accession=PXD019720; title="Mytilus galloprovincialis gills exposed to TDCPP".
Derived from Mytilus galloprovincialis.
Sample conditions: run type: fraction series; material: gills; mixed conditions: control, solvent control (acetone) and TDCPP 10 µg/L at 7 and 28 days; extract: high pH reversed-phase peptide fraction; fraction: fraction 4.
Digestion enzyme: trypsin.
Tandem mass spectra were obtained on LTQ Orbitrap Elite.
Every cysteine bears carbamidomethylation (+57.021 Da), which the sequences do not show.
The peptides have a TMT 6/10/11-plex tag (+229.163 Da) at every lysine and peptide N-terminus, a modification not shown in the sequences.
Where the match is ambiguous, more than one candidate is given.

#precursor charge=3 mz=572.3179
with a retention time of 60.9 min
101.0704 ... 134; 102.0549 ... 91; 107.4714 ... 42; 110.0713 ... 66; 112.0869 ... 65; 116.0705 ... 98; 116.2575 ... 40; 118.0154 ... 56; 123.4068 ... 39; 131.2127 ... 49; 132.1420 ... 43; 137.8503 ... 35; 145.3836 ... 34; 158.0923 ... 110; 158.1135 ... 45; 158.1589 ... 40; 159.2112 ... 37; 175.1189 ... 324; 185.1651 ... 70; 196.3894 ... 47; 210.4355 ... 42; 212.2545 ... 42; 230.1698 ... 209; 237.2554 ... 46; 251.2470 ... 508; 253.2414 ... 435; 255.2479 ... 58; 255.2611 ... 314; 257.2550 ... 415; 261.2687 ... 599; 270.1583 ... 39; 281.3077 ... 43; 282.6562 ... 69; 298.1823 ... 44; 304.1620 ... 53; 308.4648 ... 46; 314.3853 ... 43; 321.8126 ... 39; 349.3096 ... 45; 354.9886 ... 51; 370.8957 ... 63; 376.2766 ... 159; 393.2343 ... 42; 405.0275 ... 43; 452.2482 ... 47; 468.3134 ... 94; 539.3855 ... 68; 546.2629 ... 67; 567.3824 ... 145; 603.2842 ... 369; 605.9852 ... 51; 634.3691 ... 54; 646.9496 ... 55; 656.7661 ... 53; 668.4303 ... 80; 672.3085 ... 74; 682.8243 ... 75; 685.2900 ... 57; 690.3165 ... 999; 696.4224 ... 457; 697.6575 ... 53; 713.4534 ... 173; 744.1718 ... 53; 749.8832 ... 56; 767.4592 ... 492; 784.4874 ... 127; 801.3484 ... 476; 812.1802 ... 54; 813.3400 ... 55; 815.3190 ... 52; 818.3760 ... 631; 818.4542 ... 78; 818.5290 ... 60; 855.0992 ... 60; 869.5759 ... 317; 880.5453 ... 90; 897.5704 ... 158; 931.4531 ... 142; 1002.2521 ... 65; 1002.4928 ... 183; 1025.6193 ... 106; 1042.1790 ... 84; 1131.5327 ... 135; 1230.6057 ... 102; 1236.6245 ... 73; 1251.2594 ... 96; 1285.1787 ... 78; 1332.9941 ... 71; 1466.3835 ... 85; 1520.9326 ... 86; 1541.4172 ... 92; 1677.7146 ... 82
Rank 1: VRVEALQSGGGQER (confidence 0.99)
Elemental formula: C68[13C]4H124N23[15N]O24 | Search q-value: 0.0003 | From protein: Cysteine desulfurase (MGAL_10B085461, A0A8B6GZT3) | Precursor neutral mass: 1713.932 Da | Stretches of unproven order: V1-R2, G10-Q12
Peak labels: 175.1189: y1 | 304.1620: y2 | 546.2629: y5 | 603.2842: y6 | 690.3165: y7 | 818.3760: y8 | 931.4531: y9 | 1002.4928: y10 | 1131.5327: y11 | 1230.6057: y12 | 713.4534: b4 | 784.4874: b5 | 897.5704: b6 | 158.0923: y1-NH3 | 672.3085: y7-H2O | 801.3484: y8-NH3 | 468.3134: b2-NH3 | 567.3824: b3-NH3 | 696.4224: b4-NH3 | 767.4592: b5-NH3 | 880.5453: b6-NH3 | 869.5759: a6 | 101.0704: Q immonium | 102.0549: E immonium | 112.0869: R-NH3 immonium | 230.1698: intact tag